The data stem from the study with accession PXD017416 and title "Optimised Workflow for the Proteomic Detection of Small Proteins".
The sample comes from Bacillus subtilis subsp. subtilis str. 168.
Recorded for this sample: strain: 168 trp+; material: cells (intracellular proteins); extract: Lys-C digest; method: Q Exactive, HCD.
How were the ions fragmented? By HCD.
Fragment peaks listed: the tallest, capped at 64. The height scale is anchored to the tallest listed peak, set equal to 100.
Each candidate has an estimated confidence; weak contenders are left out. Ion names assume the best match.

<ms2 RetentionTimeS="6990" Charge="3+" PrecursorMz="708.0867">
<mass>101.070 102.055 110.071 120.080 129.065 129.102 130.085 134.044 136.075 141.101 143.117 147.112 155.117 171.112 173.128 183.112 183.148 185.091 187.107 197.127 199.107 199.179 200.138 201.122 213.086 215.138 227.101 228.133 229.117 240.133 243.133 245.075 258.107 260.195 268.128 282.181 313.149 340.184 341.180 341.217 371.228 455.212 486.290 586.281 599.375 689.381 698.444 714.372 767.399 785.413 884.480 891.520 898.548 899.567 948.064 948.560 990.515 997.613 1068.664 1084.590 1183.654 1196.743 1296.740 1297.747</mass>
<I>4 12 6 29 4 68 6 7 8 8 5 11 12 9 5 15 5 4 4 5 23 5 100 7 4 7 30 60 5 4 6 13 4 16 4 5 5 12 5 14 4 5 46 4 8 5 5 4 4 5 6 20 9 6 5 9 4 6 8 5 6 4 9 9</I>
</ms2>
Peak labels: 147.112 [y1 +K]; 260.195 [y2 +L]; 486.290 [y4 +PE]; 599.375 [y5 +L]; 698.444 [y6 +V]; 898.548 [y8 +SL]; 997.613 [y9 +V]; 1068.664 [y10 +A]; 1196.743 [y11 +K]; 891.520 [y18(2+)]; 948.064 [y19(2+) +I]; 228.133 [b2 +NI]; 341.217 [b3 +I]; 129.102 [y1-18]; 130.085 [y1-17]; 371.228 [y3-18]; 767.399 [b8-17]; 200.138 [a2]; 101.070 [int. GA-28]; 129.065 [int. GA]; 143.117 [int. AV-28]; 171.112 [int. AV]; 173.128 [int. SL-28]; 183.112 [int. SL-18]; 187.107 [int. VS]; 199.107 [int. PT]; 201.122 [int. SL]; 215.138 [int. EL-28]; 227.101 [int. PE]; 243.133 [int. EL]; 340.184 [int. LPE]; 102.055 [immonium E]; 948.560 [y19(2+) 13C]
Possible identities: {"NIIPTSTGAAKAVSLVLPELK": 0.99}
Molecular formula: C96H168N24O29; Calculated monoisotopic mass: 2121.2409 Da; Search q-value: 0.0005; From protein: Glyceraldehyde-3-phosphate dehydrogenase 1 (gapA, P09124); Protein positions: 204-224; Precursor neutral mass: 2121.238 Da; Termini: one end was not made by the enzyme; Residues whose order the peaks leave open: N1-I2, P4-A10, S14-L15, P18-E19